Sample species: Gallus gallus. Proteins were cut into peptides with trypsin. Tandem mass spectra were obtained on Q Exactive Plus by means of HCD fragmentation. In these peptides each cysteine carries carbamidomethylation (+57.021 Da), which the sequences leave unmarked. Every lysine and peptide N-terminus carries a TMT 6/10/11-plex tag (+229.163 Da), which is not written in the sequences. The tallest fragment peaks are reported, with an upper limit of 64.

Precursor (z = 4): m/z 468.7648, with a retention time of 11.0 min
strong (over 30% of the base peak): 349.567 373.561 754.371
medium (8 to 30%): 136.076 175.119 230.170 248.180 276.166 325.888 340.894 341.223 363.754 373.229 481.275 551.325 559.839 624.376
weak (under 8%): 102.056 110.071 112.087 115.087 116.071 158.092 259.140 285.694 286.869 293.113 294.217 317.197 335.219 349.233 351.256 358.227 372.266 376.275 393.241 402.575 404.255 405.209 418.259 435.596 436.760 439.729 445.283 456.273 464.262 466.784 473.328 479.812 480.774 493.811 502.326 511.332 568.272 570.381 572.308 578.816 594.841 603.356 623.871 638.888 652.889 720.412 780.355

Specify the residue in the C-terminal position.
Arginine [R].

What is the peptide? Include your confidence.
KRPYN(+0.98)SVYETR (99%)

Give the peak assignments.
mz,ion
102.056,imm(E)
112.087,imm(R-NH3)
136.076,imm(Y)
158.092,y1-NH3
175.119,y1
230.170,tag ion
259.140,y2-NH3
276.166,y2
293.113,internal YE
294.217,b1++
335.219,b4+++
363.754,b2-NH3++
372.266,b2++
373.561,b5+++
402.575,b6+++
405.209,y3
435.596,b7+++
464.262,precursor-H2O++++
493.811,b4-NH3++
502.326,b4++
551.325,b5-NH3++
559.839,b5++
568.272,y4
594.841,b6-NH3++
603.356,b6++
652.889,b7++
754.371,y6

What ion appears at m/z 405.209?
Identity of m/z 405.209: y3 - the last 3 residues (ETR), charge 1+.

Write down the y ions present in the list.
y1, y2, y3, y4 and y6.